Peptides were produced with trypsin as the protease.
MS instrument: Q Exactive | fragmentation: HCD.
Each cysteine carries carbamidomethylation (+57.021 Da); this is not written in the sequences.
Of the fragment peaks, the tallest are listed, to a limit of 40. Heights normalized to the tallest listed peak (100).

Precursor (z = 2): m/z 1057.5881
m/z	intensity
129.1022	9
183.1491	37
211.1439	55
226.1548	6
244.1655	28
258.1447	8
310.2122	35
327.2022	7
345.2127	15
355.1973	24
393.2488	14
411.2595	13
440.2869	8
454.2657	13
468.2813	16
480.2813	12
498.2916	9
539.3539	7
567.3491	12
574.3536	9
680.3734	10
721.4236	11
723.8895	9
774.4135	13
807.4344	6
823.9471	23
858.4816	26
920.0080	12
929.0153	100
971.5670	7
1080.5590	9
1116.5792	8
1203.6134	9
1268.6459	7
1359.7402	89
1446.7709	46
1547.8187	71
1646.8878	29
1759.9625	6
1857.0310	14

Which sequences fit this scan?
SGIPIVTSPYQIHFTKTPK
Chance of being right: 0.99

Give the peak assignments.
929.0153: y16(2+); 1359.7402: y11; 1547.8187: y13; 211.1439: internal IP; 1446.7709: y12; 183.1491: internal IP-CO; 310.2122: internal PIV; 1646.8878: y14; 244.1655: y2; 858.4816: y7; 355.1973: b4; 823.9471: y14(2+); 468.2813: b5; 345.2127: y3; 1857.0310: y16; 774.4135: y13(2+); 411.2595: internal PIVT; 567.3491: b6; 920.0080: y16-H2O(2+); 721.4236: y6; 680.3734: y11(2+); 498.2916: internal PIVTS; 723.8895: y12(2+); 129.1022: y1-H2O; 574.3536: y5; 440.2869: a5; 258.1447: b3; 539.3539: a6; 971.5670: y8; 327.2022: y3-H2O; 1759.9625: y15; 226.1548: y2-H2O